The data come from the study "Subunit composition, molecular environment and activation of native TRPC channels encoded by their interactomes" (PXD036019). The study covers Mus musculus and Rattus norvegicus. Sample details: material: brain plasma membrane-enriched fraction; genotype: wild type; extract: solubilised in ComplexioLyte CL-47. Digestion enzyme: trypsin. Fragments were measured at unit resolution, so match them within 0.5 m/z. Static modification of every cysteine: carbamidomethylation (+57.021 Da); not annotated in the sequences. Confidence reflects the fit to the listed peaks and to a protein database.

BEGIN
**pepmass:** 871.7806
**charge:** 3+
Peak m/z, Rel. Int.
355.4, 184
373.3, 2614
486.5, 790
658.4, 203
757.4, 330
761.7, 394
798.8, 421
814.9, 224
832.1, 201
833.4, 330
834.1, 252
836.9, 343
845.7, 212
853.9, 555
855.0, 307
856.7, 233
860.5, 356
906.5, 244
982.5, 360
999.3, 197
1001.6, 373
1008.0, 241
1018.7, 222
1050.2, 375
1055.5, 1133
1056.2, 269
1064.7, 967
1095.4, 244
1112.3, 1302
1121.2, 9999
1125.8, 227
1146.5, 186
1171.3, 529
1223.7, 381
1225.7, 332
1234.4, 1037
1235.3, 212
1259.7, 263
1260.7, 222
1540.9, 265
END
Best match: NSAPEQELLLQDTTSVSNSLLPEK
Probability: 90%
Other possibilities: none
Calculated monoisotopic mass: 2612.3181 Da
Precursor error: +0.7 ppm
Share of listed intensity explained: 71%
Cleavages seen: 8 of 23
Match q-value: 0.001
Annotation: 1121.2 is b(21) 2+, 373.3 is y(3), 1112.3 is b(21)-H2O 2+, 1055.5 is b(20)-H2O 2+, 1234.4 is b(23) 2+, 1064.7 is b(20) 2+, 486.5 is y(4), 1171.3 is y(21) 2+, 1223.7 is b(11), 982.5 is b(9), 1540.9 is b(14), 1008.0 is b(19) 2+